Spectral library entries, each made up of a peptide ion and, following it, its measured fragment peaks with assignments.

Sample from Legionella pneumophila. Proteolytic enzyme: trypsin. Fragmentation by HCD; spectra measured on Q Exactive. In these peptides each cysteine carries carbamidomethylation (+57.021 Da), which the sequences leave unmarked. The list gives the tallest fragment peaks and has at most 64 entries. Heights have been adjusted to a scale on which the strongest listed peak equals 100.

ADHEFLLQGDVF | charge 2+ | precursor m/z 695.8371
101.0714 (22) <immonium Q>
102.0555 (8) <immonium E>
110.0717 (18) <immonium H>
120.0811 (72) <immonium F>
129.1024 (10)
130.0864 (7)
136.0759 (18)
147.1129 (11)
157.1337 (9)
166.0864 (52) <y1>
173.1287 (13)
175.1191 (7)
182.0813 (4)
185.1286 (10)
186.0873 (9) <internal QG>
187.1079 (15)
187.1442 (10)
188.0708 (12)
199.1806 (11) <internal LL-CO>
201.1235 (18)
205.0972 (4)
213.1527 (26)
213.1593 (17)
215.1393 (11)
227.1750 (6) <internal LL>
229.1186 (17)
242.1500 (15) <internal LQ>
244.1292 (4)
244.1656 (12)
246.1813 (7)
265.1547 (27) <y2>
267.1088 (4) <internal HE>
272.1240 (11) <internal GDV>
283.1034 (7)
284.0881 (13)
301.1143 (30) <internal QGD>
302.3606 (26)
302.3713 (6)
324.1305 (7) <b3>
342.2021 (16)
355.1616 (8)
397.1718 (7)
399.7108 (7)
402.2710 (9)
414.1983 (10) <internal LQGD>
453.1732 (27) <b4>
572.2470 (9) <a5>
600.2417 (44) <b5>
685.3313 (9) <a6>
713.3259 (100) <b6>
726.4138 (4)
798.4154 (4) <a7>
808.3980 (4) <b7-H2O>
823.3597 (11)
826.4102 (64) <b7>
841.3839 (9)
891.4940 (14)
896.4118 (4)
936.4425 (13)
954.4704 (20) <b8>
1049.5239 (4) <y9-H2O>
1062.4858 (7)
1126.5164 (43) <b10>
1225.5862 (7) <b11>
ID confidence: 99%

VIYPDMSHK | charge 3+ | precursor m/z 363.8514
110.0717 (12) <immonium H>
119.0494 (3)
120.0810 (5)
129.1024 (77) <y1-H2O>
130.0864 (13) <y1-NH3>
131.1181 (4)
132.1019 (4)
136.0758 (100) <immonium Y>
143.1180 (14)
146.0601 (3)
147.1128 (19) <y1>
156.0768 (3)
157.1336 (4)
169.0972 (4)
171.1130 (7)
175.1190 (5)
185.0923 (4)
185.1649 (36) <a2>
186.1237 (20)
187.1080 (4)
197.1284 (3)
212.6559 (14)
213.0871 (9)
223.1079 (5)
225.0980 (5)
233.1285 (4)
235.1190 (3)
242.1498 (7)
249.1598 (30)
251.0467 (64)
260.1967 (4)
266.1609 (4) <y2-H2O>
270.1082 (7)
284.1713 (8) <y2>
302.3649 (12)
314.6864 (3)
341.1821 (5)
348.6601 (6) <y6-H2O^2>
357.6655 (15) <y6^2>
359.2650 (2)
369.1768 (15)
371.2038 (6) <y3>
372.2239 (8)
403.2090 (3)
421.2190 (3)
439.1973 (3) <y7^2>
442.2774 (20)
454.2659 (3)
482.2610 (8)
484.2340 (2) <y4-H2O>
485.3084 (7)
488.7771 (5)
502.2445 (11) <y4>
540.2248 (4)
568.2188 (4) <internal PDMSH>
586.2292 (3)
599.2610 (4) <y5-H2O>
610.3558 (3)
617.2714 (14) <y5>
628.3666 (44)
696.3134 (5) <y6-H2O>
714.3245 (34) <y6>
717.3560 (4)
813.4826 (3)
ID confidence: 99%